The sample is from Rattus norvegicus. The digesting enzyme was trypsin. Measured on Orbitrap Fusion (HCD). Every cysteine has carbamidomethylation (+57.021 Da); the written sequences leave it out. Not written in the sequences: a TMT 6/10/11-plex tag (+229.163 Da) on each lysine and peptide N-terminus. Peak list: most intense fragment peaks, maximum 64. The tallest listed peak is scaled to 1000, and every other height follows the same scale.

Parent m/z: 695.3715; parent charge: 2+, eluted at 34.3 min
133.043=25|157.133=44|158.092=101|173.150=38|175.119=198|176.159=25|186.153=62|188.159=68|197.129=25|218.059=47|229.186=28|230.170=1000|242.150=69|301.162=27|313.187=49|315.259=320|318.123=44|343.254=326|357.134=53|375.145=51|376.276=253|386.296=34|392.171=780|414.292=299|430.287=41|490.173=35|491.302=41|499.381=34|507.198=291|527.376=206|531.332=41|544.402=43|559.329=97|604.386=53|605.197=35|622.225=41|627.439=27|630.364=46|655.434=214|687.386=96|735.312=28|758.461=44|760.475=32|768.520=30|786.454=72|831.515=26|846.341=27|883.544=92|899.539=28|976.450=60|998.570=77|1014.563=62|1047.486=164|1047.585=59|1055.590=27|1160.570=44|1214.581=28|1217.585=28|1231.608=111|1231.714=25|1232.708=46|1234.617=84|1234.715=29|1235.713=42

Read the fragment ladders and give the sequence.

Precursor at m/z 695.3715 and 2+, hence neutral mass 1388.728 Da.

Starting from water plus a proton (19.018), the y series reads from the C-terminus:
y1 175.119: +156.101 = R
y3 392.171: +217.052 = tentatively C(+57.02) + G, order unknown
y4 507.198: +115.027 = D
y5 622.225: +115.027 = D
y6 735.312: +113.087 = L/I
y8 976.450: +241.138 = tentatively L/I + Q, order unknown
y9 1047.486: +71.036 = A
Last y ion to whole peptide (MH+): 342.25 = L/I with the terminal +229.16

b ions: N-terminus first, starting mass one proton (1.007):
b1 343.254: +342.247 = L/I with the terminal +229.16
b2 414.292: +71.038 = A
b3 527.376: +113.084 = L/I
b4 655.434: +128.058 = Q
b5 768.520: +113.086 = L/I
b6 883.544: +115.024 = D
b7 998.570: +115.026 = D
b8 1055.590: +57.020 = G
Last b ion to whole peptide (MH+, less water): 316.14 = tentatively C(+57.02) + R, order unknown

Across the two ladders, b 1055.590 to the complement of y 175.119: 160.03 = C(+57.02)

The spectrum matches IALQLDDGCR, whose calculated mass is 1388.728 Da. The ladders do not distinguish L from I.

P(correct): 0.99
Annotation:
imm C(cam) 133.043
y1-NH3 158.092
y1 175.119
internal GC 218.059
tag ion 230.170
internal LQ 242.150
internal ALQ 313.187
a1 315.259
y2-NH3 318.123
b1 343.254
y3-NH3 375.145
a2 386.296
y3 392.171
b2 414.292
y4-NH3 490.173
a3 499.381
y4 507.198
b3 527.376
y5-NH3 605.197
y5 622.225
a4 627.439
b4 655.434
y6 735.312
b5 768.520
y7-NH3 846.341
b6 883.544
y8 976.450
b7 998.570
y9 1047.486
b8 1055.590
Likely co-fragmented peptide: LSEAGVLDK [z=2] - y1 376.276, b2 430.287, y2 491.302, b3 559.329, y3 604.386, b4 630.364, b5 687.386, y5 760.475, b6 786.454, y6 831.515, b7 899.539, b8 1014.563, y8 1047.585